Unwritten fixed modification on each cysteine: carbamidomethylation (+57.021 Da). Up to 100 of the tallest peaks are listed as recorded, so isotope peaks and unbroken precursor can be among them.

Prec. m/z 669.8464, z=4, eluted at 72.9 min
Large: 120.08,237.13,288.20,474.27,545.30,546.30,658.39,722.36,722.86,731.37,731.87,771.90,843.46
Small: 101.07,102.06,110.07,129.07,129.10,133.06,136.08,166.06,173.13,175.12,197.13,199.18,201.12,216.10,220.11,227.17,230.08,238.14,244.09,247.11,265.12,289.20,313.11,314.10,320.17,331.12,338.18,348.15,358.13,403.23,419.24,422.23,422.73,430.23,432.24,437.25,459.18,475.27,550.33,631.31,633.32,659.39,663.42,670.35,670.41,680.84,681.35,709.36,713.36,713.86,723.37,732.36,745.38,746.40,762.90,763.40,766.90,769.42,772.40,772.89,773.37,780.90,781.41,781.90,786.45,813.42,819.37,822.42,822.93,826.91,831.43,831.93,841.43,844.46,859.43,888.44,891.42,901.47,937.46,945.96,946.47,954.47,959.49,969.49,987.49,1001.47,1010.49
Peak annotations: 175.12 -> y1+ +R, 288.20 -> y2+ +L, 403.23 -> y3+ +D, 474.27 -> y4+ +A, 545.30 -> y5+ +A, 658.39 -> y6+ +I, 786.45 -> y7+ +Q, 901.47 -> y8+ +D, 237.13 -> b2+ +VH, 338.18 -> b3+ +T, 437.25 -> b4+ +V, 550.33 -> b5+ +L, 663.42 -> b6+ +I, 680.84 -> b12++, 731.37 -> b13++ +T, 780.90 -> b14++ +V, 831.43 -> b15++ +T, 945.96 -> b17++ +ND, 769.42 -> y7-NH3+, 320.17 -> b3-H2O+, 419.24 -> b4-H2O+, 722.36 -> b13-H2O++, 771.90 -> b14-H2O++, 822.42 -> b15-H2O++, 937.46 -> b17-NH3++, 1001.47 -> b18-NH3++, 173.13 -> TV-CO internal, 199.18 -> LI-CO internal, 201.12 -> TV internal, 216.10 -> TN internal, 227.17 -> LI internal, 230.08 -> ND internal, 244.09 -> DQ internal, 313.11 -> TND-H2O internal, 331.12 -> TND internal, 358.13 -> NDQ internal, 459.18 -> TNDQ internal, 101.07 -> imm(Q), 102.06 -> imm(E), 110.07 -> imm(H), 238.14 -> b2+ 13C, 289.20 -> y2+ 13C, 475.27 -> y4+ 13C, 546.30 -> y5+ 13C, 659.39 -> y6+ 13C, 681.35 -> b12++ 13C, 722.86 -> b13-H2O++ 13C, 723.37 -> b13-H2O++ 13C2, 731.87 -> b13++ 13C, 772.40 -> b14-H2O++ 13C, 772.89 -> b14-H2O++ 13C2, 822.93 -> b15-H2O++ 13C, 946.47 -> b17++ 13C
Best match: VHTVLISTQHDETVTNDQIAADLR
Probability: 0.99
PTMs: none
Calculated mass: 2675.3515 Da
Precursor error: +1.9 ppm
Bonds covered: 17 of 23
Source protein: S-adenosylmethionine synthase (AXG93_2167s1240, A0A176W434)
Organism: Marchantia polymorpha
Order not shown by the fragments: V1-H2, S7-E12

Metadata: Species of origin: Marchantia polymorpha. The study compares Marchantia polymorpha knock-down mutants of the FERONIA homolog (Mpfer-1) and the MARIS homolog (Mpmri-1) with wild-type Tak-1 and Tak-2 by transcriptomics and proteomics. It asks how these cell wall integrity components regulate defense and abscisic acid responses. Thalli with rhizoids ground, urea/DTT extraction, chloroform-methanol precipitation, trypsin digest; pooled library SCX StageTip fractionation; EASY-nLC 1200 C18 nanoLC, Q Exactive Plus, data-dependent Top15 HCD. Digestion of the proteins employed trypsin. Precursors were fragmented using HCD; instrument: Q Exactive Plus.